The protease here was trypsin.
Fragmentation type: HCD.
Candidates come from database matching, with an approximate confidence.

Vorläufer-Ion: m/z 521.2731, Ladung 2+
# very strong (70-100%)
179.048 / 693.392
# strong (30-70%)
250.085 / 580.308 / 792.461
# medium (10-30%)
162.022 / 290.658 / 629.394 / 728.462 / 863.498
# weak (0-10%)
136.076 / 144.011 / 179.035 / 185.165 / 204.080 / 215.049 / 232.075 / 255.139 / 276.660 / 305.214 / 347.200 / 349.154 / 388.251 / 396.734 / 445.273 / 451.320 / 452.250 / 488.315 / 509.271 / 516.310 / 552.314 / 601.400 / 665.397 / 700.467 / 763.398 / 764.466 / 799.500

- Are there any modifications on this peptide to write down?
  Yes, the peptide is modified: a TMTpro tag on the N-terminus, oxidation on M1 and carbamidomethylation on C7.

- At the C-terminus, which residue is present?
  Cysteine, symbol C.

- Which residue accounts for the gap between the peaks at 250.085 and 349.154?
  The spacing comes out at 99.069. That corresponds to valine (V), residue mass 99.068.

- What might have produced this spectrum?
  [TMTpro]-M[Oxidation]VAAVAC[Carbamidomethyl]
Probability correct: 0.95

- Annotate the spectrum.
    179.048 y1
  250.085 y2
  349.154 y3
  452.250 b1
  693.392 b4
  792.461 b5
  863.498 b6
  232.075 y2-18
  629.394 b4-64
  728.462 b5-64
  799.500 b6-64
  665.397 a4
  764.466 a5
  305.214 whole tag